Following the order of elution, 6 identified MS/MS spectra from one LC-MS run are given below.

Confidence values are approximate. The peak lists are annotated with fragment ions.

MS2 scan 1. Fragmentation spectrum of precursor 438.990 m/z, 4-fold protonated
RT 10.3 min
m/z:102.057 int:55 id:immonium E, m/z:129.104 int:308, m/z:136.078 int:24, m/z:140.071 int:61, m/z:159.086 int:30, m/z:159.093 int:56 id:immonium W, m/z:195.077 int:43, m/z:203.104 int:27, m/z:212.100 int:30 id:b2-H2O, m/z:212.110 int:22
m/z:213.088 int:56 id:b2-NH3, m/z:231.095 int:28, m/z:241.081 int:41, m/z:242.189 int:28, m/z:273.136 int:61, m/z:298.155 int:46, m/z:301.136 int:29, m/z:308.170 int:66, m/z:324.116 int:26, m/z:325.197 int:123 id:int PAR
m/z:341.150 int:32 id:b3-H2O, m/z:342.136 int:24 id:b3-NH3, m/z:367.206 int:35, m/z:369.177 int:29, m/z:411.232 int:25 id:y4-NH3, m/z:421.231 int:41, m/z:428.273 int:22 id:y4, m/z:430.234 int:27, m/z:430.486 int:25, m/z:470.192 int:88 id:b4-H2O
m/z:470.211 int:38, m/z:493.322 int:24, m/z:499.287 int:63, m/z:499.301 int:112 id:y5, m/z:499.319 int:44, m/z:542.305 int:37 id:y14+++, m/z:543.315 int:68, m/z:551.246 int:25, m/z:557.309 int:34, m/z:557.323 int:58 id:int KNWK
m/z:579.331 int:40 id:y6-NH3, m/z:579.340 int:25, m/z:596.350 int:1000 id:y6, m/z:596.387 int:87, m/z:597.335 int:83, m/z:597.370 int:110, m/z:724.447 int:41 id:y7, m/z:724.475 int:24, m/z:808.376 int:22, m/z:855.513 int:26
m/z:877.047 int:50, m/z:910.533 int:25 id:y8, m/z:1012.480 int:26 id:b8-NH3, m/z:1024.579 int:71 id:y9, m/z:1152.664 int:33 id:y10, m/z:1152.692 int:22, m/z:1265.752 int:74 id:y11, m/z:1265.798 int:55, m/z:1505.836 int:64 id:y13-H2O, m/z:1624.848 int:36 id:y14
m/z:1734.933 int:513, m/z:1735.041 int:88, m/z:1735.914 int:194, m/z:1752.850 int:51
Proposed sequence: QTEELKNWKPARPVG
Probability correct: 99%
Alternative assignments: none in contention
Theoretical neutral mass: 1751.9319 Da; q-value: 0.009; Species: Homo sapiens; Precursor neutral mass: 1751.931 Da; Order taken from the database: T2-E4, R12-G15

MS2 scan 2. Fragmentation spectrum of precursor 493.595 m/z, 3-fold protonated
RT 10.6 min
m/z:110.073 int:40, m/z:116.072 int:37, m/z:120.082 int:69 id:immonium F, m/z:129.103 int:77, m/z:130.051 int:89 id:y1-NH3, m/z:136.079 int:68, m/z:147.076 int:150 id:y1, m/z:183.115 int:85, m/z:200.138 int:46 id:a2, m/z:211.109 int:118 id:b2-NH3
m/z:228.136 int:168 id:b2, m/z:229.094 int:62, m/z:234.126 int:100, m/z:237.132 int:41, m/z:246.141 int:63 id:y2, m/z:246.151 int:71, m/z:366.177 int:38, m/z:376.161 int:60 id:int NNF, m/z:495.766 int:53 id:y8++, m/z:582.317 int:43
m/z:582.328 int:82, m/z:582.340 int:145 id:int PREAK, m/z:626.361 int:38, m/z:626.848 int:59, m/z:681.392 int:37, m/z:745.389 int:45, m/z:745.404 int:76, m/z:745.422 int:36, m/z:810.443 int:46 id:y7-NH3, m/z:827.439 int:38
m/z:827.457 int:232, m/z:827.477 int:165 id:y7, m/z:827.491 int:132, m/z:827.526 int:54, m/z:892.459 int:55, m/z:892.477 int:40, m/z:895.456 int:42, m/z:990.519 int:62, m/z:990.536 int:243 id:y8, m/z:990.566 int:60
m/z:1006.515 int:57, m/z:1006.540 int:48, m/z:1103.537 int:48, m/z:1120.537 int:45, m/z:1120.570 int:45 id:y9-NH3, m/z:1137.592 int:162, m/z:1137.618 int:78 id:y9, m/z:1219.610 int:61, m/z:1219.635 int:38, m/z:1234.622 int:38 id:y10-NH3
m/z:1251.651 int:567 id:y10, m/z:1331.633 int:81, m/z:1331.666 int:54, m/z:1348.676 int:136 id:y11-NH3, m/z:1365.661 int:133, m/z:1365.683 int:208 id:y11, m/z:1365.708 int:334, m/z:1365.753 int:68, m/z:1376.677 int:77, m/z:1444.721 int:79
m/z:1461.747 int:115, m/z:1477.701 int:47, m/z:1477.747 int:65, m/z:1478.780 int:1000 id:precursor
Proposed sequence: LNNFYPREAKVQ
Probability correct: 98%
Alternative assignments: none in contention
Theoretical neutral mass: 1477.7678 Da; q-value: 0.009; Precursor neutral mass: 1477.763 Da; Order taken from the database: P6-K10

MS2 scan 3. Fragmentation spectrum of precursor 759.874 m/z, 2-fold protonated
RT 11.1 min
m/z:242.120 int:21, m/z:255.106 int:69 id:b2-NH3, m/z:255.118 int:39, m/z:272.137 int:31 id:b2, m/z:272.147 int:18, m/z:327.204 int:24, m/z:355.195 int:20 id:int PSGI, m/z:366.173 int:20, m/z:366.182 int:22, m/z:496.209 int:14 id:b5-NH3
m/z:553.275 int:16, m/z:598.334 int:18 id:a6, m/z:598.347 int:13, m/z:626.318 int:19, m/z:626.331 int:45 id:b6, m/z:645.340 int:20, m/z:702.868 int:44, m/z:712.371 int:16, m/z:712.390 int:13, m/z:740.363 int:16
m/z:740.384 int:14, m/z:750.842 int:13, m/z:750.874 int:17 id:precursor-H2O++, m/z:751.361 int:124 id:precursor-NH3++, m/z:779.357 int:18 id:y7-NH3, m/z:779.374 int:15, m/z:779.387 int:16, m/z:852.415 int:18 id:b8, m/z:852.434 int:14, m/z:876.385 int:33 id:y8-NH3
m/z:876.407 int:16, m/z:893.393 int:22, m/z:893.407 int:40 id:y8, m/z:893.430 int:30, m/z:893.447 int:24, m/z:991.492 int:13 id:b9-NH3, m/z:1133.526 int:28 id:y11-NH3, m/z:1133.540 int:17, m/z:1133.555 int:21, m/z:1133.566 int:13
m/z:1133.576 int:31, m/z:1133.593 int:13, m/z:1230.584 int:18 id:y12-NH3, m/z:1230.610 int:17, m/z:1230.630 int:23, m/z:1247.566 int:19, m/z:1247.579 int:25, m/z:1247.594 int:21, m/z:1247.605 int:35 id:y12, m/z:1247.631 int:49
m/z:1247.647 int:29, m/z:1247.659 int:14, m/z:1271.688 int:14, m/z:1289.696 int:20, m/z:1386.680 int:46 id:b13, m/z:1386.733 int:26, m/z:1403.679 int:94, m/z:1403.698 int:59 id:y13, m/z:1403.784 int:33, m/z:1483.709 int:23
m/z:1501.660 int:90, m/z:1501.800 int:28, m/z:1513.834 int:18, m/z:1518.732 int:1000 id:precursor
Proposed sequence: DRPSGIPERFSGSN
Probability correct: 90%
Alternative assignments: none in contention
Theoretical neutral mass: 1517.7223 Da; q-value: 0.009; Species: Homo sapiens; Precursor neutral mass: 1517.733 Da; Order taken from the database: P3-I6, P7-E8, R9-S13

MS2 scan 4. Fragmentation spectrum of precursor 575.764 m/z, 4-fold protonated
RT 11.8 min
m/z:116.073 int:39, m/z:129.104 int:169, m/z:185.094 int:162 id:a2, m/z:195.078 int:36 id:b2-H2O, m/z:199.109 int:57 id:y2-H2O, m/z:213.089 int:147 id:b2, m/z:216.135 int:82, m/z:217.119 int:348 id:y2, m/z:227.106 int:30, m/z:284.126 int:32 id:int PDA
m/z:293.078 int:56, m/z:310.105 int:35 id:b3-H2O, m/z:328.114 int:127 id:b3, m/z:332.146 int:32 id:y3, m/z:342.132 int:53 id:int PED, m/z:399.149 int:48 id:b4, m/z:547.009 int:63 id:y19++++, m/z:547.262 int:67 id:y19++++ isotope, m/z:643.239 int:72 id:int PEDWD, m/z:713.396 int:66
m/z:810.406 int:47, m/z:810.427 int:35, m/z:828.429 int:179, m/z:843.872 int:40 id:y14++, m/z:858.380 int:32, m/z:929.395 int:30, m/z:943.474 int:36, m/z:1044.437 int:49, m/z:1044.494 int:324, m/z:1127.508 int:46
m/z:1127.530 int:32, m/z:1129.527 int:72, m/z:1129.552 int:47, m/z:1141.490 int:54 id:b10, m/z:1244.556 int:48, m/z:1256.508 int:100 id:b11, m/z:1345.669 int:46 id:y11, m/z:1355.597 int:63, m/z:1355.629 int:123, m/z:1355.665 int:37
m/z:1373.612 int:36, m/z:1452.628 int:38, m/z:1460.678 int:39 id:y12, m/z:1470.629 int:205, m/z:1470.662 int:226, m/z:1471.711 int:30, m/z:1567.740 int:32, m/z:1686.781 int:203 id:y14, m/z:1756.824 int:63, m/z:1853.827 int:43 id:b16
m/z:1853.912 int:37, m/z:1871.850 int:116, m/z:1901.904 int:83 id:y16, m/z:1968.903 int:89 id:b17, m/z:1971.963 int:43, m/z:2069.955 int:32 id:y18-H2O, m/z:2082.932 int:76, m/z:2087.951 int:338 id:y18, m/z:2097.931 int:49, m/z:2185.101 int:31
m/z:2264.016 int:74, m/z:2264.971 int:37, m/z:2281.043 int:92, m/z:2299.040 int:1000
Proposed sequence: DPDASKPEDWDERAKIDDPT
Probability correct: 99%
Alternative assignments: none in contention
Theoretical neutral mass: 2299.0240 Da; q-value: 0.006; Species: Homo sapiens; Precursor neutral mass: 2299.027 Da; Order taken from the database: S5-K6, P7-E8, E12-I16, P19-T20

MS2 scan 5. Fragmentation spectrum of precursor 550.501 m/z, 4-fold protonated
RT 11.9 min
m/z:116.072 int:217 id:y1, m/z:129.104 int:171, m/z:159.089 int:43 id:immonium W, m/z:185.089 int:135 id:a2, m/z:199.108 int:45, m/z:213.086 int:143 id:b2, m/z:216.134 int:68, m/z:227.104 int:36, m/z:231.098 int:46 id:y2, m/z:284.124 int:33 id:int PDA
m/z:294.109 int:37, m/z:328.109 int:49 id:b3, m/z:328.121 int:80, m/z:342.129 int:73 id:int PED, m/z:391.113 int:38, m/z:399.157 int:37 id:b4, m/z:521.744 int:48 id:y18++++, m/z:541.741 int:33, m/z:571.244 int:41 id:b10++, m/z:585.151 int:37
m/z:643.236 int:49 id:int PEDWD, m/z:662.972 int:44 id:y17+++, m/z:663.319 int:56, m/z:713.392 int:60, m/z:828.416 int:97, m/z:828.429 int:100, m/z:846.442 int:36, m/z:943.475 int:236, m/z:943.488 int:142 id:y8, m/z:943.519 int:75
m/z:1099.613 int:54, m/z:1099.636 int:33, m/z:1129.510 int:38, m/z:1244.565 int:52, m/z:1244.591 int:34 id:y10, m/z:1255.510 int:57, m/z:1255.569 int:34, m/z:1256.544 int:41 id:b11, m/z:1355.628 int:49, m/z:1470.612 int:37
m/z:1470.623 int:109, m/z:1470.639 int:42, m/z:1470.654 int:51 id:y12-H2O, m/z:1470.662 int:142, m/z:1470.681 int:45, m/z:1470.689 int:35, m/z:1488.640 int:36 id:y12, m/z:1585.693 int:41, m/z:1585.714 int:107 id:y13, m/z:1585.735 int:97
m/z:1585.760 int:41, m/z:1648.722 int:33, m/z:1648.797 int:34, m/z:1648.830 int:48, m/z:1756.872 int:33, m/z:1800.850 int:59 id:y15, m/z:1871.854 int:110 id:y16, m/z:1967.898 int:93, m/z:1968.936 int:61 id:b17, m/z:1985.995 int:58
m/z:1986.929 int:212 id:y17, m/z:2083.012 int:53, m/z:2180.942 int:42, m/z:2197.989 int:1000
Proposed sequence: DPDASKPEDWDERAKIDDP
Probability correct: 99%
Alternative assignments: none in contention
Theoretical neutral mass: 2197.9764 Da; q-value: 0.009; Species: Homo sapiens; Precursor neutral mass: 2197.975 Da; Order taken from the database: S5-K6, E8-D9, E12-D17

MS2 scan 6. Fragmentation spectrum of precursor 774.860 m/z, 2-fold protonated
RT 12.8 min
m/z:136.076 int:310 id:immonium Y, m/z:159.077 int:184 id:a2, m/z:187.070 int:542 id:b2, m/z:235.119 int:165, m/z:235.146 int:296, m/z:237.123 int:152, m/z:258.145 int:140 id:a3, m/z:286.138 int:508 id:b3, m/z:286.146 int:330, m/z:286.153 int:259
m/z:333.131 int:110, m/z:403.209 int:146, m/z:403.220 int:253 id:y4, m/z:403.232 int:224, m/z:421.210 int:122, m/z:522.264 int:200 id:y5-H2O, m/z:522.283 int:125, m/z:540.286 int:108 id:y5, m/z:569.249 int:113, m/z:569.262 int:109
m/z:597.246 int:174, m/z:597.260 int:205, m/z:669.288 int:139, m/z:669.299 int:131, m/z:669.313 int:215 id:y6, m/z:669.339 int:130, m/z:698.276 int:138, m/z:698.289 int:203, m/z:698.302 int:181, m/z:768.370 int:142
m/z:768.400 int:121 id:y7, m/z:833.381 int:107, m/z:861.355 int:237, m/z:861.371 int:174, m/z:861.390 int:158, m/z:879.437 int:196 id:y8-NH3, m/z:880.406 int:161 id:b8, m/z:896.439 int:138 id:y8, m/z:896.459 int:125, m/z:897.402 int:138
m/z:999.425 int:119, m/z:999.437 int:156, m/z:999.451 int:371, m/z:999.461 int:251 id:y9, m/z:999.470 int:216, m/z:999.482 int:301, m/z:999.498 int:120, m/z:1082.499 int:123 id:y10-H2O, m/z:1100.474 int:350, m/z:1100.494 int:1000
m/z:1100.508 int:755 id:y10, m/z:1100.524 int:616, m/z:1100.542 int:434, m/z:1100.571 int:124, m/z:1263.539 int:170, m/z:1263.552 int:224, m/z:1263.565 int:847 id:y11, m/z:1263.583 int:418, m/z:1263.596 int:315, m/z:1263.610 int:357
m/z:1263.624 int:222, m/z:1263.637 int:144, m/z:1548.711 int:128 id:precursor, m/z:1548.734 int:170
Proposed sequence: GEVYTCQVEHPSVT
Probability correct: 99%
Alternative assignments: none in contention
Theoretical neutral mass: 1547.6926 Da; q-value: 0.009; Precursor neutral mass: 1547.705 Da; Order taken from the database: G1-E2, P11-T14

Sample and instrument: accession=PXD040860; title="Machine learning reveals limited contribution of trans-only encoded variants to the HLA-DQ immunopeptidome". The specimen is from Homo sapiens. Conditions of this sample: run type: fraction series; strain: IHW09072; material: HLA-homozygous B lymphoblastoid cells; medium: RPMI with 15% fetal bovine serum and sodium pyruvate; extract: HLA-DQ-bound peptides (SPVL3 antibody affinity eluate); fraction: RP-HPLC fraction 18. Measurement was carried out with no protease digestion. MS used: TripleTOF 5600.